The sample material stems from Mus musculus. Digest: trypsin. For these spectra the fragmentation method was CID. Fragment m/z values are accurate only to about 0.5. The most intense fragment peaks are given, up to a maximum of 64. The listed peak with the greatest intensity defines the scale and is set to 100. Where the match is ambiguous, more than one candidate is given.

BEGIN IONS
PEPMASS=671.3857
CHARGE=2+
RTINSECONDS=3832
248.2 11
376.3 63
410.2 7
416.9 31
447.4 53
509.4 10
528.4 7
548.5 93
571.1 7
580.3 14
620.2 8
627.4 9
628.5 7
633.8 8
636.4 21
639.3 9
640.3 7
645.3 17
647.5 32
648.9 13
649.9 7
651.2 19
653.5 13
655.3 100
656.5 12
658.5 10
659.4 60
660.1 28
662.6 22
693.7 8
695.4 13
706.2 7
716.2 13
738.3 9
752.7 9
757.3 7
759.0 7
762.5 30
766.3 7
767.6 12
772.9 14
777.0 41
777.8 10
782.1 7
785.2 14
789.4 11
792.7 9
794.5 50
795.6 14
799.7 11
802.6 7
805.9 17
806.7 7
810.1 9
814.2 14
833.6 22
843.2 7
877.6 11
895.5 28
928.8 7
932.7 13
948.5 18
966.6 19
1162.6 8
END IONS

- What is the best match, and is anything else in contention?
  FVYVADVTAK[TMT6plex] - 99%

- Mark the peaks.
  548.5 y3 or y8++
376.3 y1
447.4 y2
794.5 b7
647.5 y4
762.5 y5
895.5 b8
662.6 precursor-H2O++
833.6 y6
966.6 b9
948.5 b9-H2O
580.3 b5
795.6 b7 iso1
695.4 b6
932.7 y7
877.6 b8-H2O
509.4 b4
410.2 b3

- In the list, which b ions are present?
  b3, b4, b5, b6, b7, b8 and b9.

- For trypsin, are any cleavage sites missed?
  The peptide contains none.

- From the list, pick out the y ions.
  y1, y2, y4, y5, y6 and y7.

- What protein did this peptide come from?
  Serum paraoxonase/lactonase 3 (Pon3, Q62087), residues 233 to 242.